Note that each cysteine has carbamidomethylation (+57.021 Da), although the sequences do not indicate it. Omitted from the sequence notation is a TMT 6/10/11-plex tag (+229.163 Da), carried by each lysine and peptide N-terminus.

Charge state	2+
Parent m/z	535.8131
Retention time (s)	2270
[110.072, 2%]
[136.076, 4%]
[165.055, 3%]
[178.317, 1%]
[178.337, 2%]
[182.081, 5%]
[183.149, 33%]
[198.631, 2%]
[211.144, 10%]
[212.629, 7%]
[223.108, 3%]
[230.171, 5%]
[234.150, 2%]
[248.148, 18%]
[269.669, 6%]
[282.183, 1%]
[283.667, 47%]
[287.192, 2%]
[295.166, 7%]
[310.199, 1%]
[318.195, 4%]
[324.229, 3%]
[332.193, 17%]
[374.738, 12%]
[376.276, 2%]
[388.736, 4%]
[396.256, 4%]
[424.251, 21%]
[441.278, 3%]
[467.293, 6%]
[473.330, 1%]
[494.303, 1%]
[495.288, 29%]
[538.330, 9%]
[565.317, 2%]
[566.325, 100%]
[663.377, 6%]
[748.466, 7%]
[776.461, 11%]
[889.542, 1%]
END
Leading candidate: GHAAPILY
Confidence in the match: near certain, 99%
Chemical formula: C48[13C]4H80N11[15N]O12; Precursor neutral mass: 1069.612 Da; Stretches of unproven order: none
Identified fragments:
  182.081 y1
  295.166 y2
  287.192 b1
  424.251 b2
  495.288 b3
  566.325 b4
  283.667 b4++
  663.377 b5
  332.193 b5++
  776.461 b6
  388.736 b6++
  889.542 b7
  396.256 a2
  467.293 a3
  538.330 a4
  748.466 a6
  183.149 PI-CO internal
  211.144 PI internal
  282.183 API internal
  324.229 PIL internal
  110.072 imm. H
  136.076 imm. Y
  230.171 whole tag

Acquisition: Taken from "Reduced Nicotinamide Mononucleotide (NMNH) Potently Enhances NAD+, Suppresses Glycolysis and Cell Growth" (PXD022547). The origin of the sample is Homo sapiens. Sample conditions: material: cultured cells. Enzyme used for proteolysis: trypsin. Acquired on Orbitrap Fusion Lumos with HCD.